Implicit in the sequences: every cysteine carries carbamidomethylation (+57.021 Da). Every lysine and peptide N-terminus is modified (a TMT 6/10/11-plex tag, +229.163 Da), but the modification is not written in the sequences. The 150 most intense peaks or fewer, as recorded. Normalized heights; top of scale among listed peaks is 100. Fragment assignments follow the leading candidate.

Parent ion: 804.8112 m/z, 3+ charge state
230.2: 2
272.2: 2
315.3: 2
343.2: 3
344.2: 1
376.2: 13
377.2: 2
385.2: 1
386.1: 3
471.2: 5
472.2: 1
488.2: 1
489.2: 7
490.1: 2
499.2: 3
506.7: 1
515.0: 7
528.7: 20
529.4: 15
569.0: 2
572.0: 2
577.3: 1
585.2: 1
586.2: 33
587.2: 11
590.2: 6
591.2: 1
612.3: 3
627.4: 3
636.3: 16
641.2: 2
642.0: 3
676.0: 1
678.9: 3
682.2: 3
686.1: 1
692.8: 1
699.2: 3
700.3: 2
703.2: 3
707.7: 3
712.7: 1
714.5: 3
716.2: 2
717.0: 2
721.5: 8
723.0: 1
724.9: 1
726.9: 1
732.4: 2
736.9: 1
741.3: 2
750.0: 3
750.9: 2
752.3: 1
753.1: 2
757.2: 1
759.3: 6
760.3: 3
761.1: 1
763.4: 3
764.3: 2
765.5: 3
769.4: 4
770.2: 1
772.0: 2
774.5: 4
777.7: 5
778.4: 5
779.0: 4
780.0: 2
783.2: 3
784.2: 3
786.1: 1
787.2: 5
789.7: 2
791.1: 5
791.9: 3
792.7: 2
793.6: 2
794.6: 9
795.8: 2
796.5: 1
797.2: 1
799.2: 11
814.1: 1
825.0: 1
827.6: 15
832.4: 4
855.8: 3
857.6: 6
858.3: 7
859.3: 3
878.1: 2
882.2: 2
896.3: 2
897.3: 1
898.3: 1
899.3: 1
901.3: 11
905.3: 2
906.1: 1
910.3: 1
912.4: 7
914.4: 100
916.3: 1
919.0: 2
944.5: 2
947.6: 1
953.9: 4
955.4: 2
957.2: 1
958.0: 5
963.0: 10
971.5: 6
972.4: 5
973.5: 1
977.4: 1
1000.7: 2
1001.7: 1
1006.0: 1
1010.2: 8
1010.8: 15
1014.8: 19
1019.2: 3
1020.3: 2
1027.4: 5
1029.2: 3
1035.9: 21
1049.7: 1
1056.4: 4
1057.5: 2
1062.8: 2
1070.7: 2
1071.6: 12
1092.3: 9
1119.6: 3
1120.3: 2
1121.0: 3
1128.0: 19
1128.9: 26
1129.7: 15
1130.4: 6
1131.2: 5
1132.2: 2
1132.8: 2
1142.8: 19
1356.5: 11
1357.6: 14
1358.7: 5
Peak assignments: y2 +PR at 272.2 | y4 +NI at 499.2 | y5 +L at 612.3 | y11 at 1356.5 | y11^2+ at 678.9 | y12^2+ +K at 857.6 | y13^2+ +L at 914.4 | y15^2+ +QD at 1035.9 | b1 +I at 343.2 | b2 +Q at 471.2 | b3 +D at 586.2 | b5^2+ +LK at 528.7 | b8^2+ +PQC at 721.5 | b10^2+ +IV at 827.6 | b11^2+ +F at 901.3 | b13^2+ +LN at 1014.8 | y14-H2O^2+ or y14-NH3^2+ at 963.0 | parent-H2O^3+ at 799.2 | b2 13C at 472.2 | b3 13C at 587.2
Candidates, best first:
* IQDLKPQCIVFLNIPR, 99%
Modifications: only the fixed ones; Theoretical neutral mass: 2411.4129 Da; Matched intensity: 38%; From protein: Diacylglycerol kinase zeta (Dgkz, Q80UP3); Organism: Mus musculus

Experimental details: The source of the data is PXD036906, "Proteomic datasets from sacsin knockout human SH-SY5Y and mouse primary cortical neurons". The origin of the sample is Mus musculus. The digestion used trypsin. Fragmentation used: CID. MS2 resolution: low (0.5 m/z tolerance).